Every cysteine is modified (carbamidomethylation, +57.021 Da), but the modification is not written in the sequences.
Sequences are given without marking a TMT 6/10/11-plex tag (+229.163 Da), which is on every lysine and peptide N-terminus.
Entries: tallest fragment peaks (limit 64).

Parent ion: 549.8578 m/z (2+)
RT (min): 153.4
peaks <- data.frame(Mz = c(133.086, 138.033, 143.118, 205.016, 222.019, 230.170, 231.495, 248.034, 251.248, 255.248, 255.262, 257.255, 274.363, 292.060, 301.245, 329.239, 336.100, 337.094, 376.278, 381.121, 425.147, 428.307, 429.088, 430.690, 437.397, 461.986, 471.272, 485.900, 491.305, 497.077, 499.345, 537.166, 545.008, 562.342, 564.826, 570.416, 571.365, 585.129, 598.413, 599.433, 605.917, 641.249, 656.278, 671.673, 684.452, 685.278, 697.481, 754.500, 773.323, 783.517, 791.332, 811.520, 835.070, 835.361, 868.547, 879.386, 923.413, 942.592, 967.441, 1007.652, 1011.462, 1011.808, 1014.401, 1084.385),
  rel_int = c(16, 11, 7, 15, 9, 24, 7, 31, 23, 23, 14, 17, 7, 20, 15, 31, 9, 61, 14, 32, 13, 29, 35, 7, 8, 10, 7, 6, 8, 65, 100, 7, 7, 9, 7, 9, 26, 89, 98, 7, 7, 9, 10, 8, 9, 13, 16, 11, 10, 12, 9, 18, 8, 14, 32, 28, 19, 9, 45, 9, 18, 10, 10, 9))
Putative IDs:
1) VVAVVGGGLV	0.99
Modified residues: only the fixed ones | Theoretical neutral mass: 1097.7011 Da | Precursor mass error: -0.1 ppm | Cleavages seen: 8 of 9 | From protein: Kynurenine 3-monooxygenase (KMO, A0A3Q2CHD3) | Taxon: Cyprinodon variegatus | Observed mass: 1097.701 Da | Termini: one end was not made by the enzyme
Fragment annotation: b1 at 329.239, b2 at 428.307, b3 at 499.345, b4 at 598.413, b5 at 697.481, b6 at 754.500, b7 at 811.520, b8 at 868.547, a1 at 301.245, a4 at 570.416, cleaved tag at 230.170

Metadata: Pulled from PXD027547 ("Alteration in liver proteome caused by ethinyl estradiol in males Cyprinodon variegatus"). Biological source: Cyprinodon variegatus. Sample conditions: run type: fraction series; material: liver; sex: male; TMT mix: 5 ethinyl estradiol 100 ng/L pools and 5 solvent control (DMSO) pools; time: 7 days exposure. Peptides were generated by digestion with trypsin. The measurements were made on LTQ Orbitrap Elite.